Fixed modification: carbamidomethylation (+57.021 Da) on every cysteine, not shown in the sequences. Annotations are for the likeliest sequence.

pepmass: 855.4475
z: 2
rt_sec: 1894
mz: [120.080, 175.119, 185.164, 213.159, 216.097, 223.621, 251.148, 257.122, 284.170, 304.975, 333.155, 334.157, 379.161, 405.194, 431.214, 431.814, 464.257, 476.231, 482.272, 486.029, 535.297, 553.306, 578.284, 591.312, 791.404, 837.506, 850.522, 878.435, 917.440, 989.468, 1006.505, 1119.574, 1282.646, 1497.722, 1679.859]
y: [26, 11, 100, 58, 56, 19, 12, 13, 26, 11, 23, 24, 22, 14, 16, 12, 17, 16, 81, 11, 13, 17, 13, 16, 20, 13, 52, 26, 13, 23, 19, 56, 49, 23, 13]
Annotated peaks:
284.170  y2
482.272  y4
553.306  y5
791.404  y7
878.435  y8
1006.505  y9
1119.574  y10
1282.646  y11
1497.722  y13
213.159  b2
591.312  b5
464.257  y4-H2O
535.297  y5-H2O
431.214  y8-NH3 2+
989.468  y9-NH3
185.164  a2
216.097  int SQ
379.161  int SQY
Peptide candidates:
  VISQYLQSTHAPTHK | 0.99
Modifications: none
Molecular formula: C76H120N22O23
Theoretical neutral mass: 1708.8897 Da
Precursor mass error: -5.4 ppm
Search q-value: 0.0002
Protein's organism: Mus musculus

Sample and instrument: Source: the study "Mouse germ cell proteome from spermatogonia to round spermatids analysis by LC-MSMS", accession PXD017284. Species: Mus musculus. The sample: material: male germ cells; fraction: fraction 5. Digestion protease: trypsin. The instrument in this experiment was Q Exactive HF; ions were fragmented by HCD.